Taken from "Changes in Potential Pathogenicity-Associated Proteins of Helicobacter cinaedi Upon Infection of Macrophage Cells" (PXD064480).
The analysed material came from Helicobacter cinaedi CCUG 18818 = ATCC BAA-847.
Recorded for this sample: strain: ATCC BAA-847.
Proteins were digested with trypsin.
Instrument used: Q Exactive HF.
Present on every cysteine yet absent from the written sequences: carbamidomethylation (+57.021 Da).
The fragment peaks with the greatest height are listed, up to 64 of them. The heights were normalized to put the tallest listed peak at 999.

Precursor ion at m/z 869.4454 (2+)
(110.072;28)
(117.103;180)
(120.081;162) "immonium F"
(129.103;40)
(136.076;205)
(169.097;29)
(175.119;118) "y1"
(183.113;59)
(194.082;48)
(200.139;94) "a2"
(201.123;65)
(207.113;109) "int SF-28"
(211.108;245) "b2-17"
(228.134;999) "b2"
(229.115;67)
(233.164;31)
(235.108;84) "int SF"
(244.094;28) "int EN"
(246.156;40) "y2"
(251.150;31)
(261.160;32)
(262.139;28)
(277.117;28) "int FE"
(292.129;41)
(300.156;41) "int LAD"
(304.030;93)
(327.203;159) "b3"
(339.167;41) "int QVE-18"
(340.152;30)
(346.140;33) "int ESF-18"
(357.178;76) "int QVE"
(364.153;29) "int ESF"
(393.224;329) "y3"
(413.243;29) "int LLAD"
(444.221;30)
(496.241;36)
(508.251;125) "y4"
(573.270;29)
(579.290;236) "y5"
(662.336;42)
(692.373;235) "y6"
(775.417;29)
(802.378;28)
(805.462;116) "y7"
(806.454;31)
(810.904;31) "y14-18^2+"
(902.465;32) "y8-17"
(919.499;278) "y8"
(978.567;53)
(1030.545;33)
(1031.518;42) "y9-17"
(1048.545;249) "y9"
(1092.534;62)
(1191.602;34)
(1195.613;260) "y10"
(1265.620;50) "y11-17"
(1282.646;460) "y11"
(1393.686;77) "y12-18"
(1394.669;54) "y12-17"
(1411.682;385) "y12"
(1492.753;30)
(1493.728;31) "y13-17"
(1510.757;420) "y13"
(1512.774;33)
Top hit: VQVESFENLLADFAR
Confidence: near certain
Mods: none
Molecular formula: C78H120N20O25
Error: +1.7 ppm
Matched intensity: 79%
Protein match: Phosphopantetheine adenylyltransferase (coaD, A0AAI8QG16)
Location: 65-79
Precursor neutral mass: 1736.876 Da
Order not shown by the fragments: V1-Q2